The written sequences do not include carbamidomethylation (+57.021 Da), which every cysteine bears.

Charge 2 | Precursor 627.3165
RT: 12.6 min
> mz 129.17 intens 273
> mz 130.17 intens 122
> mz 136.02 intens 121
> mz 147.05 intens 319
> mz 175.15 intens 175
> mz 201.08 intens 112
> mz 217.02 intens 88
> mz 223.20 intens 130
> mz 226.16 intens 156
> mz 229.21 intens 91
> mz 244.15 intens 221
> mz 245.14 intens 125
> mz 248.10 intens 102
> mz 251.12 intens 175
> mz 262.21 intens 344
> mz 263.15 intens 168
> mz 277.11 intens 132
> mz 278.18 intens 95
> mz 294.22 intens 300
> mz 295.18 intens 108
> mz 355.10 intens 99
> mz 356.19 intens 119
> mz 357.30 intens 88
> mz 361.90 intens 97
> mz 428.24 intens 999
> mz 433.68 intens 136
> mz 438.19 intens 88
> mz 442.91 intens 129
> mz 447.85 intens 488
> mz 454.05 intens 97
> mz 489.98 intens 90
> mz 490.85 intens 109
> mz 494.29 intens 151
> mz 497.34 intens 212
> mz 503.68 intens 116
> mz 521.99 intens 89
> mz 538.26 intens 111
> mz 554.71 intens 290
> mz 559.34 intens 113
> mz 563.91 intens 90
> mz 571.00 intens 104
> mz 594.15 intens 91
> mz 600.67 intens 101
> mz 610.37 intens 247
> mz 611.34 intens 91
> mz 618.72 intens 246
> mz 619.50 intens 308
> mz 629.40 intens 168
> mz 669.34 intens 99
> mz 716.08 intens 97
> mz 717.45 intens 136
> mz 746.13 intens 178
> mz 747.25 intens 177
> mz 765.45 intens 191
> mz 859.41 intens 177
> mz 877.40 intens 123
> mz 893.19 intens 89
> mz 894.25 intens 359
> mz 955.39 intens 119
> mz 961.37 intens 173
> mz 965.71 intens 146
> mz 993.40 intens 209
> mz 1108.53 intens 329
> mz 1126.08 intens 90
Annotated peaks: {"y1-H2O+": 129.17, "y1+": 147.05, "y2-H2O+": 244.15, "y2+": 262.21, "b2-NH3+": 277.11, "b2+": 294.22, "b4+": 538.26, "y5+": 619.50}
Best hit: HRPFPEEVDK
ID confidence: very strong
Also possible: none found
Chemical formula: C56H84N16O17
Matched intensity: 18%
Bond coverage: 5 of 9
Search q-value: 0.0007
From protein: Ral GTPase-activating protein subunit beta (RALGAPB, Q86X10)
Residues: 1025-1034
Organism: Homo sapiens
Observed mass: 1252.618 Da

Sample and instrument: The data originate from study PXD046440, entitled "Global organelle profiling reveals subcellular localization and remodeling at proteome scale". Organisms in this study: Homo sapiens and Human coronavirus OC43. Experimental condition: strain: HEK293; material: cells. The digest was prepared with trypsin. Instrument and fragmentation method: Orbitrap Fusion Lumos, HCD. Fragment tolerance: 0.5 m/z.